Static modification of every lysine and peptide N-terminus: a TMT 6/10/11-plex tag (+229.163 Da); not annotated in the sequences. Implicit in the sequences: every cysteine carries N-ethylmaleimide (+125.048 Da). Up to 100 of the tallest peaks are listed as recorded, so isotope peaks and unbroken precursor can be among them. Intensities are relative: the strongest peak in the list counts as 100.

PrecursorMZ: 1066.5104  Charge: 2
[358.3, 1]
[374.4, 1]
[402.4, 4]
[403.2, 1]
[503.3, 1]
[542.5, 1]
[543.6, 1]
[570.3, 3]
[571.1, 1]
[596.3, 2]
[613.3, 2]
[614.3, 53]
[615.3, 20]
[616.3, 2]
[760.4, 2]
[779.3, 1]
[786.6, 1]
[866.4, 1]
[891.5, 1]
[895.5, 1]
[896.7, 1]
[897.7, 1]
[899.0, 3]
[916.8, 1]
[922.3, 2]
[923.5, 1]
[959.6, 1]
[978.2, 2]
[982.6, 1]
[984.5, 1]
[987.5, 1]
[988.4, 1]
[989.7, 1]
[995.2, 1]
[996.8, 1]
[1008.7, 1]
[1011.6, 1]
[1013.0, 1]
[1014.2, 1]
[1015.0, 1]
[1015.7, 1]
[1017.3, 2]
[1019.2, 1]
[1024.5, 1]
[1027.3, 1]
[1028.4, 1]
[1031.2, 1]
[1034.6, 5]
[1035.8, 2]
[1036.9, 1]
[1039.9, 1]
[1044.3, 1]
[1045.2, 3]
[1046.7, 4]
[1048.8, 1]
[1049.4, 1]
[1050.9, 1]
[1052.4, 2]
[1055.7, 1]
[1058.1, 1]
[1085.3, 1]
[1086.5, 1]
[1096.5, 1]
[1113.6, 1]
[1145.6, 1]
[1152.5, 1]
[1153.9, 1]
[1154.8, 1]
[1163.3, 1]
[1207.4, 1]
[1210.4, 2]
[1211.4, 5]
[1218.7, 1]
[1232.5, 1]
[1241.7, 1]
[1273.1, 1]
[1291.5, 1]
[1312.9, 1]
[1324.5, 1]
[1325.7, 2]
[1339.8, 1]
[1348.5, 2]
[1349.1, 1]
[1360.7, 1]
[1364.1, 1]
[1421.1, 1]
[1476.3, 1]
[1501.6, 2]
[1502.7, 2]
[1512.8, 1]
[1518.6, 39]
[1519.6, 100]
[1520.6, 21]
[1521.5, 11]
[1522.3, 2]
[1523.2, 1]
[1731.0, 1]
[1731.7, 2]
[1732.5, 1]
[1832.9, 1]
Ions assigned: [(1210.4, "y9"), (1518.6, "y12 +PPN"), (402.4, "b2 +AT"), (614.3, "b4 +PD"), (1519.6, "b12"), (403.2, "b2+i"), (615.3, "b4+i"), (1520.6, "b12+i")]
Possible peptides:
1. ATPDPPNPSGQCPICR - 90%
Chemical formula: C88[13C]4H143N24[15N]O29S2
Error: +1.5 ppm
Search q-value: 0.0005
From protein: Large ribosomal subunit protein mL66 (Mrps18a, Q99N85)
Protein's organism: Mus musculus
Precursor neutral mass: 2131.006 Da
Order taken from the database: A1-T2, P3-D4, P5-N7, P8-C12, P13-R16

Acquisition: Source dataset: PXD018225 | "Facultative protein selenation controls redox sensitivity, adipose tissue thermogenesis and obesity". The biological source of the sample is Mus musculus. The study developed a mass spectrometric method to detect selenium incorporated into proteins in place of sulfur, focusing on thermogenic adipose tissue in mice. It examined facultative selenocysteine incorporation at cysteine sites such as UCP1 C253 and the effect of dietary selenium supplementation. For digestion, trypsin was used. These are CID spectra acquired on LTQ Orbitrap Velos. Low-resolution MS/MS; allow 0.5 m/z on fragment masses.